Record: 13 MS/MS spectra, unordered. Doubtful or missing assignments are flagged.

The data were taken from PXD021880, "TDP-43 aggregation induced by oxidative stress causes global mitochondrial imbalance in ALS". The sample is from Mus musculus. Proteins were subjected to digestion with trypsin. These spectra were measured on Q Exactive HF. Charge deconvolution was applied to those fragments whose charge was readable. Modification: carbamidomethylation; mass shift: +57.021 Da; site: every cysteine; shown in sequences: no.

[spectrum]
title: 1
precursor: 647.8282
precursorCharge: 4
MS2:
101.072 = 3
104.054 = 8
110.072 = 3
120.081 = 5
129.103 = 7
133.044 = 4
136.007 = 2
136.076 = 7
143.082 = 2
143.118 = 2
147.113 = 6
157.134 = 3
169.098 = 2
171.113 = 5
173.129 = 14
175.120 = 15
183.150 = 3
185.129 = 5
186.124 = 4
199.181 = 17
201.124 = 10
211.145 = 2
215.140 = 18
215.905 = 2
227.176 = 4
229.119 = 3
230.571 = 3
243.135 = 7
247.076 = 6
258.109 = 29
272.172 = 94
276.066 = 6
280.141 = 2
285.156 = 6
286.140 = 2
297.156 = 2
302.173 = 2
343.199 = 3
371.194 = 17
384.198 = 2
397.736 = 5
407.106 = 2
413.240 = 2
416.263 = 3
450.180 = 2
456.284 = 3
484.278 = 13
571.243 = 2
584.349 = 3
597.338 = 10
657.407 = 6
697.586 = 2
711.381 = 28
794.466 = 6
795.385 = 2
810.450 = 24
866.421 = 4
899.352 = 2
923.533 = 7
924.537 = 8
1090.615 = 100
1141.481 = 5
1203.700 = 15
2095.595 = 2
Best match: IEAAHCLACDMLIPAQHQLLQR - probable, 90%
Chemical formula: C110H182N34O32S3; Precursor mass error: +0.6 ppm; Residues the ladder does not order: I1-E2, A3-L7, C9-D10, M11-L12, P14-Q16, Q18-L19, L20-Q21
Peaks accounted for: {"y1 +R": 175.120, "y3 +LQ": 416.263, "y5 +QL": 657.407, "y6 +H": 794.466, "y6++": 397.736, "y9 +PAQ": 1090.615, "y10 +I": 1203.700, "b2 +IE": 243.135, "b7": 795.385, "b8 +A": 866.421, "b10 +CD": 1141.481, "b10++": 571.243, "a2": 215.140, "internal AAH": 280.141, "internal PAQ": 297.156, "internal CDM": 407.106, "immonium Q": 101.072, "immonium M": 104.054, "immonium H": 110.072, "immonium C(cam)": 133.044}

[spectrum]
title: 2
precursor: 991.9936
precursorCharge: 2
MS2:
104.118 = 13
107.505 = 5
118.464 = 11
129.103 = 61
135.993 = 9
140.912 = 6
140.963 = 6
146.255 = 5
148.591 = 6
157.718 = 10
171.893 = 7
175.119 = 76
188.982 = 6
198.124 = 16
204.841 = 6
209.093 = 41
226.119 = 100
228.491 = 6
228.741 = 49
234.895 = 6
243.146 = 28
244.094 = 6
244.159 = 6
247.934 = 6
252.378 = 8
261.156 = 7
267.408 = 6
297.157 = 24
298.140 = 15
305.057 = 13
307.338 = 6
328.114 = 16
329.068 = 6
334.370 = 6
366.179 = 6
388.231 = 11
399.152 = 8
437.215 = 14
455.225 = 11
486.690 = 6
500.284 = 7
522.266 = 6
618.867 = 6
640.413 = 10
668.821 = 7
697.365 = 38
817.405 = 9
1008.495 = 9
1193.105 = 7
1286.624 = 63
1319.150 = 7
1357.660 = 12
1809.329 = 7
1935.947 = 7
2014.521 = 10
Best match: NKPQASAPGSDLSETPVER - probable, 90%
Chemical formula: C82H135N25O32; Precursor mass error: +1.1 ppm; Residues the ladder does not order: N1-K2, P3-S6, P8-L12, S13-T15, P16-E18
Peaks accounted for: {"y1 +R": 175.119, "y4 +PVE": 500.284, "y7 +SET": 817.405, "y12": 1286.624, "y13 +A": 1357.660, "b2 +NK": 243.146, "b7": 697.365, "b2-NH3": 226.119, "b5-NH3": 522.266, "internal PQA": 297.157, "internal PQASA": 455.225}

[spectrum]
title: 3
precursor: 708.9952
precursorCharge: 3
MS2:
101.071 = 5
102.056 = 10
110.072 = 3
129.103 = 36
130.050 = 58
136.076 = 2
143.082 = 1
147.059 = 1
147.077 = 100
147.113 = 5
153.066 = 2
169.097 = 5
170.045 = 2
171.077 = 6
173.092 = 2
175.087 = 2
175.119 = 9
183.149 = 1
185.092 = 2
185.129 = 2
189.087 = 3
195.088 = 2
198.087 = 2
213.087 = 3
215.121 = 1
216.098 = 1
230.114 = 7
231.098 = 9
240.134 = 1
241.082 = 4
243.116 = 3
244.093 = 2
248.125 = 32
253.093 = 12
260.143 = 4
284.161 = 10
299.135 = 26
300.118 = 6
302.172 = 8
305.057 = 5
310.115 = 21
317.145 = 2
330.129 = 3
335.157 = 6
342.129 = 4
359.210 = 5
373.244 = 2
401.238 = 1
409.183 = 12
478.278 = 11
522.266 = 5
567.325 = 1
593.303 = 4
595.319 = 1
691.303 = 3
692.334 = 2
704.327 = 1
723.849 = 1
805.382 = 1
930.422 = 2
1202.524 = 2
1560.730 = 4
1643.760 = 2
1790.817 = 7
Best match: KMVTEDEVRQTENTESTQ - probable, 90%
Chemical formula: C84H141N25O37S; Precursor mass error: -0.2 ppm; Residues the ladder does not order: K1-M2, T4-D6, E7-E12, T14-E15
Peaks accounted for: {"y1 +Q": 147.077, "y2 +T": 248.125, "y3 +S": 335.157, "b2 +KM": 260.143, "b3 +V": 359.210, "b6 +TED": 704.327, "b12++": 723.849, "b13 +N": 1560.730, "b15 +TE": 1790.817, "y1-NH3": 130.050, "y2-H2O": 230.114, "y2-NH3": 231.098, "y3-H2O": 317.145, "b2-NH3": 243.116, "b14-H2O": 1643.760, "b16-H2O++": 930.422, "internal ST-H2O": 171.077, "internal ST": 189.087, "internal NT-H2O": 198.087, "internal NT": 216.098, "internal EN": 244.093, "immonium Q": 101.071, "immonium E": 102.056}

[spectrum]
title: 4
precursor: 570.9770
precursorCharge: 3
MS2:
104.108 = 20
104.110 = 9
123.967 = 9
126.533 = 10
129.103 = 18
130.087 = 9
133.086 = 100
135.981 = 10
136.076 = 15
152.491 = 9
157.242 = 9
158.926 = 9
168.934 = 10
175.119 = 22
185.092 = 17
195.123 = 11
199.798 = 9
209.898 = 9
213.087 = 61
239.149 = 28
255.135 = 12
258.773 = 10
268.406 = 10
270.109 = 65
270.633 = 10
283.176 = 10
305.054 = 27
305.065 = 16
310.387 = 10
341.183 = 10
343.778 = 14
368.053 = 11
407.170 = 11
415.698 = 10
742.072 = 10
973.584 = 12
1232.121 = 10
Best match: DPGVPNSAPFKEALLR - probable, 90%
Chemical formula: C77H123N21O23; Precursor mass error: -0.5 ppm; Residues the ladder does not order: D1-P2, V4-A8, P9-L15
Peaks accounted for: {"y1 +R": 175.119, "y8": 973.584, "b2 +DP": 213.087, "b3 +G": 270.109, "a2": 185.092}

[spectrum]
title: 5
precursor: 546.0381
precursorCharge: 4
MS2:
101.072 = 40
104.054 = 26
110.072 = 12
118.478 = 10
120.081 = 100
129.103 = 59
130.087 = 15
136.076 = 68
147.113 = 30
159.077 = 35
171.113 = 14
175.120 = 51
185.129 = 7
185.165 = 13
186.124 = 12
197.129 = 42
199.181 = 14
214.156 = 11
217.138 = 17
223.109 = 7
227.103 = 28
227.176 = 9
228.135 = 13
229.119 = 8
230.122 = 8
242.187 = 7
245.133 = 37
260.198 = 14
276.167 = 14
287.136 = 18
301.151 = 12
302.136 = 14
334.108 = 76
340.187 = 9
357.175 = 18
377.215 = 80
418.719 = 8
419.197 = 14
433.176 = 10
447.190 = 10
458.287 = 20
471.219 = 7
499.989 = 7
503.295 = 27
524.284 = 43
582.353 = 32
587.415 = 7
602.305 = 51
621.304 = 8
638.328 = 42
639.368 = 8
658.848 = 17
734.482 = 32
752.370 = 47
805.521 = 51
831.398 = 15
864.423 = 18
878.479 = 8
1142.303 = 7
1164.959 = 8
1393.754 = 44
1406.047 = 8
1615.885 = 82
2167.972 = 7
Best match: GKDPTEHVPEIILNNFTTR - confident, 99%
Chemical formula: C96H153N27O31; Precursor mass error: +0.3 ppm; Residues the ladder does not order: G1-K2, P4-V8, P9-I11
Peaks accounted for: {"y1 +R": 175.120, "y2 +T": 276.167, "y3 +T": 377.215, "y4 +F": 524.284, "y5 +N": 638.328, "y6 +N": 752.370, "b2 +GK": 186.124, "b3 +D": 301.151, "b8": 864.423, "b11++ +PEI": 602.305, "b12++ +I": 658.848, "y5-NH3": 621.304, "internal PEI": 340.187, "immonium H": 110.072, "immonium F": 120.081}

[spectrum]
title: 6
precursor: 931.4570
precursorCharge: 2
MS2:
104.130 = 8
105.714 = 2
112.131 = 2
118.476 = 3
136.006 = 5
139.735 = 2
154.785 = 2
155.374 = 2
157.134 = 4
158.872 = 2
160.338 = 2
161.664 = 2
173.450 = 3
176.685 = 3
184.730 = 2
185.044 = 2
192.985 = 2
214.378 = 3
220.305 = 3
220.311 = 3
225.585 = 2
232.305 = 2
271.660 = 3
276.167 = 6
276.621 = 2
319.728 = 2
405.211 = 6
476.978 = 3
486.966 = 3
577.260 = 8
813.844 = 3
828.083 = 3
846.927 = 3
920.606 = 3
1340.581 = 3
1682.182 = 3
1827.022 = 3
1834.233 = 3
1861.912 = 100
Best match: ALLDQLMGTARDGDETR - possible, 60%
Peaks accounted for: {"y2 +TR": 276.167, "y3 +E": 405.211, "y5 +GD": 577.260, "a2": 157.134, "precursor": 1861.912}

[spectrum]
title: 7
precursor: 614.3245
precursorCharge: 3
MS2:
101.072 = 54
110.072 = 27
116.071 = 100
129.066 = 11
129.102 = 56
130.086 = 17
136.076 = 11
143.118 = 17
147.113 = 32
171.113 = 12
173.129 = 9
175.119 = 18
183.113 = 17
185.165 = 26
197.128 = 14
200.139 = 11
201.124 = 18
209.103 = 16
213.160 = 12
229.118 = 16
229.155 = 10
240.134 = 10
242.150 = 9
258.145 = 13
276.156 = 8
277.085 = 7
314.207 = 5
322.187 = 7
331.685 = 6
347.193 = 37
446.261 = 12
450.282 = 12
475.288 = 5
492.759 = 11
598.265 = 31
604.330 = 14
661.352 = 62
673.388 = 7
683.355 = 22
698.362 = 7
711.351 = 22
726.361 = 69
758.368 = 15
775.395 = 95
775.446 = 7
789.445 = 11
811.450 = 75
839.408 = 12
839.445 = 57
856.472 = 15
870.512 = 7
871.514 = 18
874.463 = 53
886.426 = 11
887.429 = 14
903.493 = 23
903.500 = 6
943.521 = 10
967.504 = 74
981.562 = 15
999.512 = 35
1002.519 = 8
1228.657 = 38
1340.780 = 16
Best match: KAHLM(+15.99)EIQVNGGTVAEK - confident, 99%
Chemical formula: C78H133N23O26S; Precursor mass error: +0.2 ppm; Residues the ladder does not order: K1-A2, H3-L4, M5-E6, G12-T13
Peaks accounted for: {"y1 +K": 147.113, "y2 +E": 276.156, "y3 +A": 347.193, "y4 +V": 446.261, "y6 +GT": 604.330, "y7 +G": 661.352, "y8 +N": 775.395, "y9 +V": 874.463, "y10 +Q": 1002.519, "b2 +KA": 200.139, "b4 +HL": 450.282, "b6 +M(+15.99)E": 726.361, "b7 +I": 839.445, "b8 +Q": 967.504, "b13++": 698.362, "y1-H2O": 129.102, "y1-NH3": 130.086, "y2-H2O": 258.145, "y8-NH3": 758.368, "y10-H2O++": 492.759, "b2-NH3": 183.113, "b7-CH4SO": 775.446, "b8-CH4SO": 903.500, "a7": 811.450, "internal VA-CO": 143.118, "internal VA": 171.113, "internal TV-CO": 173.129, "internal TV": 201.124, "internal AH": 209.103, "internal IQ": 242.150, "internal M(+15.99)E": 277.085, "internal AHL": 322.187, "immonium Q": 101.072, "immonium H": 110.072}

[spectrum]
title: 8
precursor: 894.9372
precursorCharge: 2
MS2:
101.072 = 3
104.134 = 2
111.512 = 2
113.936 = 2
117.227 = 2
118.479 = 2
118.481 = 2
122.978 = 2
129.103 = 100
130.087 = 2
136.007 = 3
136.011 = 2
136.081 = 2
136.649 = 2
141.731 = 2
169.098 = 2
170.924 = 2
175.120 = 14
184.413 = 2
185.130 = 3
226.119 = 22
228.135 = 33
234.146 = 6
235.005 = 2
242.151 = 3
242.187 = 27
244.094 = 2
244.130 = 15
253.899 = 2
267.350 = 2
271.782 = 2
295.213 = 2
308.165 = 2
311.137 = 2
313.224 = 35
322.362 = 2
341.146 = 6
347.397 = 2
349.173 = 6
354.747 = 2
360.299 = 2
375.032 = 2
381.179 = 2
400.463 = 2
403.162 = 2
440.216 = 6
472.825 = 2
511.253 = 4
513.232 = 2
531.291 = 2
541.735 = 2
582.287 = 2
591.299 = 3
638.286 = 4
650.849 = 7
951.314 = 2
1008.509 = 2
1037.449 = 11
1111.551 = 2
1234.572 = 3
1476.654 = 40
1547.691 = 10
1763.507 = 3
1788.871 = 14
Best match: IKAPQDVAMEDLEDKS - probable, 90%
Chemical formula: C75H125N19O29S; Precursor mass error: -0.7 ppm; Residues the ladder does not order: I1-K2, P4-V7, A8-D11, L12-E13, K15-S16
Peaks accounted for: {"y2 +KS": 234.146, "y3 +D": 349.173, "y5 +LE": 591.299, "y9": 1037.449, "y13": 1476.654, "y14 +A": 1547.691, "b2 +IK": 242.187, "b3 +A": 313.224, "b3-H2O": 295.213, "precursor": 1788.871, "internal PQD": 341.146, "internal PQDV": 440.216, "internal PQDVA": 511.253, "immonium Q": 101.072}

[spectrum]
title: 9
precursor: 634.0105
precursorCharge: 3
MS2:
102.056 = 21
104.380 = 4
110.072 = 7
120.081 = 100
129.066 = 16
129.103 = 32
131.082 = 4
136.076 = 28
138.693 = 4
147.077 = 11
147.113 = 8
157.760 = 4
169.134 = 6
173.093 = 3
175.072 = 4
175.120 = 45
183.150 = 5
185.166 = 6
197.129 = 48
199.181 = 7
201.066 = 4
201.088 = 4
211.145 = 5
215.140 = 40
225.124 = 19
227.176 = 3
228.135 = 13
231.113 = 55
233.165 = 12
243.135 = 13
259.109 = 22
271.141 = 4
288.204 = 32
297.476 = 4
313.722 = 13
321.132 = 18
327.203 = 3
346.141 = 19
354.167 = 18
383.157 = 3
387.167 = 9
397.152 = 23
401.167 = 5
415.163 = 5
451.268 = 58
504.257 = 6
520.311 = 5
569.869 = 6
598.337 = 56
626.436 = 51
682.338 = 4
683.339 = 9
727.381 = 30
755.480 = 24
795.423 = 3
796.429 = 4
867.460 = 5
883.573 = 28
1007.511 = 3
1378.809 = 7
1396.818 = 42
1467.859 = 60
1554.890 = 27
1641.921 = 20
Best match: (-17.03)-QFSSAEEAALKEPIIKR - confident, 99%
Chemical formula: C85H138N22O27; Precursor mass error: -0.3 ppm; Residues the ladder does not order: Q1-F2, A8-L10, P13-K16
Peaks accounted for: {"y1 +R": 175.120, "y5": 626.436, "y5++": 313.722, "y6 +E": 755.480, "y7 +K": 883.573, "y10++ +AAL": 569.869, "y12 +EE": 1396.818, "y13 +A": 1467.859, "y14 +S": 1554.890, "y15 +S": 1641.921, "b2 +(-17.03)-QF": 259.109, "b3 +S": 346.141, "y12-H2O": 1378.809, "b4-H2O": 415.163, "a2": 231.113, "internal SS-CO": 147.077, "internal AE-CO": 173.093, "internal SS": 175.072, "internal PI-CO": 183.150, "internal II-CO": 199.181, "internal AE": 201.088, "internal PI": 211.145, "internal II": 227.176, "internal AEEA": 401.167, "immonium E": 102.056, "immonium F": 120.081}

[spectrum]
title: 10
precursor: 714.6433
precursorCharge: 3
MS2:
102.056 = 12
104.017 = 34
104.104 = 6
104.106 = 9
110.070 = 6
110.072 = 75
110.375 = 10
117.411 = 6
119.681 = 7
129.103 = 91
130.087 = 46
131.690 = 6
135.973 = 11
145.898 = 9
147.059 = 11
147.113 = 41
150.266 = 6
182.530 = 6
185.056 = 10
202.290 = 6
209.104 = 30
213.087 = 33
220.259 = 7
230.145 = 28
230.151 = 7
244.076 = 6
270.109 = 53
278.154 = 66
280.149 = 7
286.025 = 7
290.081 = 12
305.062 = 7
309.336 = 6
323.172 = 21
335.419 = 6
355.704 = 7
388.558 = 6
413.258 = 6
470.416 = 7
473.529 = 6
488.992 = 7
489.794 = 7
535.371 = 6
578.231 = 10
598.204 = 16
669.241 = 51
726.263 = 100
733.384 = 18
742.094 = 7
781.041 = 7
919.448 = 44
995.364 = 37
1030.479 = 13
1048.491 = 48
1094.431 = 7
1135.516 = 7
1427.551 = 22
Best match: HADNCAGPDGVEGENGGETKK - probable, 90%
Chemical formula: C84H132N28O36S; Precursor mass error: +0.0 ppm; Residues the ladder does not order: H1-A2, D3-C5, P8-G10, G13-E14, N15-K20
Peaks accounted for: {"y1 +K": 147.113, "y7": 733.384, "y9 +GE": 919.448, "y10 +E": 1048.491, "b2 +HA": 209.104, "b5 +DNC": 598.204, "b6 +A": 669.241, "b7 +G": 726.263, "b10 +PDG": 995.364, "b11 +V": 1094.431, "y1-H2O": 129.103, "y1-NH3": 130.087, "y10-H2O": 1030.479, "internal PD": 213.087, "internal TK": 230.151, "internal GPD": 270.109, "immonium E": 102.056, "immonium H": 110.072}

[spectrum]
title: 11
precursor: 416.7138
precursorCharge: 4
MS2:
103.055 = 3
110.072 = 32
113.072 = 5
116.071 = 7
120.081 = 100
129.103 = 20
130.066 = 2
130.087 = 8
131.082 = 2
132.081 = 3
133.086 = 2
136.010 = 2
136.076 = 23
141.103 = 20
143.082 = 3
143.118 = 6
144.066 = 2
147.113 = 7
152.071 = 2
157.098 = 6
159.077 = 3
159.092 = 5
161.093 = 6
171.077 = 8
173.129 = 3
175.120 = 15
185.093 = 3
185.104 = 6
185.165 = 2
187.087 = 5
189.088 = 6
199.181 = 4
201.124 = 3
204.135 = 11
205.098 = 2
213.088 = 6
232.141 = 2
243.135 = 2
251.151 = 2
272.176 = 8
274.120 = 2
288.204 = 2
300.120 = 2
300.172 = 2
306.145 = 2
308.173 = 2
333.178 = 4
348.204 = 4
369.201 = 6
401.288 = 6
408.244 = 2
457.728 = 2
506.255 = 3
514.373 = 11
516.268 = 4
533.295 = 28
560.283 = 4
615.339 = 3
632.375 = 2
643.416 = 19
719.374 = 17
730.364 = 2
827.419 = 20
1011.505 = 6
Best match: FGTPLHPSPDVFHGR - confident, 99%
Chemical formula: C77H110N22O20; Precursor mass error: -0.3 ppm; Residues the ladder does not order: F1-G2, P4-H6
Peaks accounted for: {"y1 +R": 175.120, "y2 +G": 232.141, "y3 +H": 369.201, "y3++": 185.104, "y4 +F": 516.268, "y5 +V": 615.339, "y5++": 308.173, "y6 +D": 730.364, "y7 +P": 827.419, "y8++ +S": 457.728, "y9 +P": 1011.505, "y9++": 506.255, "b2 +FG": 205.098, "b3 +T": 306.145, "b2-H2O": 187.087, "internal GT-CO": 131.082, "internal PS-CO": 157.098, "internal GT": 159.077, "internal PS": 185.093, "internal PD": 213.088, "internal LH": 251.151, "internal SPD": 300.120, "internal PLH": 348.204, "immonium H": 110.072, "immonium F": 120.081}

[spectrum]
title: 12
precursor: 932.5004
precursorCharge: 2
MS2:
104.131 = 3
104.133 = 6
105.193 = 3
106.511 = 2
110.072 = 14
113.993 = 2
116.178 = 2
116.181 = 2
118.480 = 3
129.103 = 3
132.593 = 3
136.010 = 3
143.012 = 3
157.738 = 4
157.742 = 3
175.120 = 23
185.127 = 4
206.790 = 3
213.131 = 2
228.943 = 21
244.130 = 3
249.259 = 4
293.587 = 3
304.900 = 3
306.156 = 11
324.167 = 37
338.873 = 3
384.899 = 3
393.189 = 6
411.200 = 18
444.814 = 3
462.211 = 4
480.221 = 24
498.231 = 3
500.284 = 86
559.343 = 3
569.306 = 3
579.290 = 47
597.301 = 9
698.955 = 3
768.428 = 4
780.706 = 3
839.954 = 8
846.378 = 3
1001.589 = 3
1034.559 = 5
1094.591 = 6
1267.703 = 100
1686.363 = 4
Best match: SVHSSVPLLNSKDPIDR - probable, 90%
Chemical formula: C80H134N24O27; Precursor mass error: +0.7 ppm; Residues the ladder does not order: S1-H3, P7-N10, S11-D13, P14-D16
Peaks accounted for: {"y1 +R": 175.120, "y4 +PID": 500.284, "y11": 1267.703, "b3 +SVH": 324.167, "b4 +S": 411.200, "b5 +S": 498.231, "b6 +V": 597.301, "b10": 1034.559, "b3-H2O": 306.156, "b4-H2O": 393.189, "b5-H2O": 480.221, "b6-H2O": 579.290, "a6": 569.306, "internal KD": 244.130, "immonium H": 110.072}

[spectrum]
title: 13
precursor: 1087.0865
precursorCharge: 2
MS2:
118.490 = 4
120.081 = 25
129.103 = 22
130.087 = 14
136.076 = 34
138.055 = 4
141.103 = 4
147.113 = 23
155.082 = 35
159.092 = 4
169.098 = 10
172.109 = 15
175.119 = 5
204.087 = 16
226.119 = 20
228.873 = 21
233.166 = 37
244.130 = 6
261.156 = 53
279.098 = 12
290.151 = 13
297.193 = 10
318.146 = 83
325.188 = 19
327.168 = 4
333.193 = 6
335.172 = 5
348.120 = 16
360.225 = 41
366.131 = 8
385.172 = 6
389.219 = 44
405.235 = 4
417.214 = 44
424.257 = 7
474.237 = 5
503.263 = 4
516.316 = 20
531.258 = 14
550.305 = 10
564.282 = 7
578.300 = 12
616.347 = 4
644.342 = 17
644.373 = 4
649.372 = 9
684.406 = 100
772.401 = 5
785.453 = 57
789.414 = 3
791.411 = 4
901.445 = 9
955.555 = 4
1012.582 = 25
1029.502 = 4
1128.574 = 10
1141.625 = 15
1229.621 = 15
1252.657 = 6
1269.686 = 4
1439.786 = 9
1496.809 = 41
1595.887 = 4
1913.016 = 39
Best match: FLPGYVGGVQEGAITPAGVVNK - confident, 99%
Chemical formula: C100H157N25O29; Precursor mass error: +0.2 ppm; Residues the ladder does not order: F1-Y5, V9-I14, P16-A17, G18-V19
Peaks accounted for: {"y1 +K": 147.113, "y3 +VN": 360.225, "y5 +GV": 516.316, "y7 +PA": 684.406, "y8 +T": 785.453, "y15": 1439.786, "y16 +G": 1496.809, "y17 +V": 1595.887, "b5": 578.300, "b8 +VGG": 791.411, "b20": 1913.016, "y1-H2O": 129.103, "y1-NH3": 130.087, "y2-NH3": 244.130, "a2": 233.166, "a5": 550.305, "internal PA-CO": 141.103, "internal PG": 155.082, "internal PA": 169.098, "internal PAG": 226.119, "internal PGY": 318.146, "internal PAGV": 325.188, "internal TPAG": 327.168, "internal PGYV": 417.214, "internal PAGVV": 424.257, "internal PGYVG": 474.237, "internal PGYVGG": 531.258, "immonium F": 120.081, "immonium Y": 136.076}